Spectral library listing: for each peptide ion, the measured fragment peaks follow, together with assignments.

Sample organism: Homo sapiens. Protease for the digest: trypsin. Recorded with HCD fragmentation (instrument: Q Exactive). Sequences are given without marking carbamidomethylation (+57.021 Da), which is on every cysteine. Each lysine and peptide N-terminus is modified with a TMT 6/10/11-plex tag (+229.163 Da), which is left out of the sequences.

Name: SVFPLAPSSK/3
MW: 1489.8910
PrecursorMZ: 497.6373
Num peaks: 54
120.081 86 imm(F)
132.081 16
141.102 15
157.097 64 internal-PS-CO
159.091 13
167.081 17 internal-PS-H2O
173.149 11
176.160 20
183.149 37 internal-PL-CO
185.092 49 internal-PS
188.159 15
203.103 12
211.144 22 internal-PL
225.102 13
230.170 199 whole tag
231.097 11
248.180 143
270.123 31
289.207 27 a1
292.689 17
299.192 13
306.190 14
317.202 160 b1
324.200 100 y4++
330.700 18
370.266 12
376.275 148 y1
388.275 110 a2
398.260 28 b2-H2O
415.263 11
416.270 391 b2
445.297 17 y2-H2O
447.313 53
463.308 282 y2
514.320 14
519.349 11
532.330 35 y3-H2O
535.344 127 a3
545.331 12 b3-H2O
549.338 17
550.340 484 y3
560.324 50
562.337 30
563.339 999 b3
584.373 16
629.382 21 y4-H2O
646.390 18
647.392 380 y4
660.392 71 b4
718.429 45 y5
745.481 93 a5
773.475 177 b5
816.518 18 a6
844.512 35 b6
P(correct): 0.99

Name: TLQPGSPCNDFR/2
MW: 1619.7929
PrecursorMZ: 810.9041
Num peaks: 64
120.081 70 imm(F)
138.055 62
158.092 57 y1-NH3
173.149 72
175.119 197 y1
186.153 57
190.097 56
230.096 25 internal-PC-CO
230.170 389 whole tag
248.180 80
258.090 64 internal-PC
287.192 58
303.224 161 a1
305.161 89 y2-NH3
313.208 25
322.187 999 y2
329.239 19
331.217 424 b1
372.135 18 internal-PCN
372.280 27
376.275 29
377.008 16
390.106 26 internal-CND
400.275 20
402.174 16
416.307 68 a2
426.291 76 b2-H2O
444.302 357 b2
461.327 105
470.135 25
487.160 147 internal-PCND
544.365 156 a3
551.257 23 y4
556.180 17
572.360 519 b3
574.057 16
634.229 19 internal-PCNDF
705.374 27
728.269 95
748.304 19
774.293 21
785.472 74 a6
791.315 63 y6-NH3
795.458 24 b6-H2O
801.896 18 precursor-H2O++
802.390 23 precursor-NH3++
808.339 96 y6
813.466 158 b6
895.379 18 y7
952.391 26 y8
989.410 24
1032.423 70 y9-NH3
1049.445 440 y9
1159.493 25 y10-H2O
1160.485 94 y10-NH3
1177.503 77 y10
1260.389 20
1290.581 92 y11
1299.615 74 b10
1391.649 58
1462.669 104
1464.691 108
1466.674 275
1522.844 22
P(correct): 0.99

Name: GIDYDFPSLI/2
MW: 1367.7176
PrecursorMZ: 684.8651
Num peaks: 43
120.014 13
120.081 327 imm(F)
122.695 14
132.102 19 y1
136.075 52 imm(Y)
139.087 17
157.097 45 internal-PS-CO
167.081 160 internal-PS-H2O
168.349 16
173.128 21 internal-SL-CO
175.119 31
185.092 112 internal-PS
201.124 27 internal-SL
217.118 18
230.170 42 whole tag
239.094 24
245.185 41 y2
263.631 18
280.165 55
287.191 33 b1
302.153 23
324.688 28
326.685 24
330.824 22
355.071 31
359.028 159
359.062 23
372.281 32 a2
423.027 24
515.303 310 b3
633.928 23
678.365 126 b4
700.124 28
706.412 26
763.319 27
787.461 28
792.390 92
793.393 999 b5
912.467 114 a6
940.461 197 b6
950.370 25
1106.534 87 b8-H2O
1292.061 28
P(correct): 0.99

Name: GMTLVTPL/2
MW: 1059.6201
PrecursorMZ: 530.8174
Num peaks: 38
120.081 12
171.113 36 internal-TP-CO
183.149 31
199.108 38 internal-TP
229.155 999 y2
230.170 68 whole tag
248.181 11
287.191 70 b1
330.202 50 y3
375.228 42
376.276 11
390.237 67 a2
406.735 13
418.232 155 b2
420.733 45
456.338 11
475.254 72
475.287 12
477.273 13
491.284 100 a3
501.268 71 b3-H2O
518.276 11
519.279 588 b3
543.371 31
586.358 11
588.337 53
604.369 263 a4
614.354 66 b4-H2O
631.364 32
632.309 11
632.364 852 b4
703.437 115 a5
730.436 11
731.432 375 b5
788.447 54
804.484 34 a6
814.470 47 b6-H2O
832.480 90 b6
P(correct): 0.99

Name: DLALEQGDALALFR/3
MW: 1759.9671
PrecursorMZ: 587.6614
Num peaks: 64
120.081 88 imm(F)
157.133 27 internal-LA-CO
158.092 27 y1-NH3
168.102 20
175.119 124 y1
185.128 84 internal-LA
190.097 19
215.066 15
230.170 80 whole tag
233.165 20 internal-LF-CO
240.097 105
243.134 50 internal-LE
248.181 16
256.165 20 internal-ALA
261.160 16 internal-LF
283.104 22
284.087 22
286.103 28
301.114 87 internal-QGD
305.161 110 y2-NH3
322.187 52 y2
327.129 15
345.197 206 b1
349.113 15
355.125 20
371.192 16 internal-LEQ
376.275 112
395.121 15
418.244 50 y3-NH3
430.286 65 a2
435.271 88 y3
447.312 24
458.280 305 b2
463.305 15
486.767 21 y9-H2O++
490.319 17
501.324 91 a3
502.321 17
504.334 16
506.309 223 y4
528.315 26
529.318 999 b3
560.395 16
576.396 15
614.407 73 a4
619.391 206 y5
641.396 18
642.401 483 b4
647.426 46
690.429 272 y6
743.447 41 a5
768.399 16
771.446 220 b5
805.458 93 y7
862.479 197 y8
881.493 15 b6-H2O
949.655 16
973.524 19
990.535 57 y9
1071.557 21 b8
1101.566 21 y10-H2O
1342.326 16
1494.255 15
1533.970 15
P(correct): 0.99